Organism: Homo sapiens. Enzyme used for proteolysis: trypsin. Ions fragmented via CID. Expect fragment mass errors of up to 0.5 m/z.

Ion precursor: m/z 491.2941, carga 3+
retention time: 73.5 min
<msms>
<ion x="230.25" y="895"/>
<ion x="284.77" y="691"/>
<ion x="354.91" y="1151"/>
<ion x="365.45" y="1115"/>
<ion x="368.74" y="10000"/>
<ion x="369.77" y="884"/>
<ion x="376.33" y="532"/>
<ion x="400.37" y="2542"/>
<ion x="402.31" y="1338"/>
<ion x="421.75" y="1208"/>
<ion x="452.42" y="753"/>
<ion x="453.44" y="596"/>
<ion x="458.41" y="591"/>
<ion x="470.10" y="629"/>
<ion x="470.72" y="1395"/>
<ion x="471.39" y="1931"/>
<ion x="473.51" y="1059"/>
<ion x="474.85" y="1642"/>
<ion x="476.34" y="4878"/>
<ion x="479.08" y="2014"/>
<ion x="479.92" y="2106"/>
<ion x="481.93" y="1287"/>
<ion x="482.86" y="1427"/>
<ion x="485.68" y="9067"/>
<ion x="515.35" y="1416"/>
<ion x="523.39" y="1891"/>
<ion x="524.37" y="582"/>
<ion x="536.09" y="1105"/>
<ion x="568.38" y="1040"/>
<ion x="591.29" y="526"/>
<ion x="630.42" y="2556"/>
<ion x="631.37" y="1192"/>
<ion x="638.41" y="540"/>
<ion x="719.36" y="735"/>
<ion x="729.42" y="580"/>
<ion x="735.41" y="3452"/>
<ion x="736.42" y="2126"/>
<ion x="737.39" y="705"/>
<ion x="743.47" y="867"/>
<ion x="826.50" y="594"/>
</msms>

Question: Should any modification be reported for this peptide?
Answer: Yes, it bears a TMT 6/10/11-plex tag on K2.

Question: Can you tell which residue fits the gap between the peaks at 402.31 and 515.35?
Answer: Subtraction gives 113.04, which matches the residue mass of leucine or isoleucine (L/I) (113.08).

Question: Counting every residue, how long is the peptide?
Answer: Length: 10 residues.

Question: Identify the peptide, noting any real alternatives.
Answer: LK[+229.1629]EEIDLLNR (98%)

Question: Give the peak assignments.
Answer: y3 +LNR (402.31) | y4 +L (515.35) | y5 +D (630.42) | y6 +I (743.47) | b2 +LK[+229.1629] (471.39) | b4 +EE (729.42) | b4²⁺ (365.45) | b5²⁺ +I (421.75) | b7²⁺ +DL (536.09) | p-H2O³⁺ (485.68) | y5+i (631.37)

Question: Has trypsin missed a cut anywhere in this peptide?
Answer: Cleavage was missed after K2, for a total of 1.

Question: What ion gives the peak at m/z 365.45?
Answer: At m/z 365.45: b4²⁺, corresponding to the first 4 residues (LKEE), charge 2+.

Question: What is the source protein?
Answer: PRKC apoptosis WT1 regulator protein (PAWR, Q96IZ0), residues 303 to 312.

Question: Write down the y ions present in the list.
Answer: y3, y4, y5 and y6.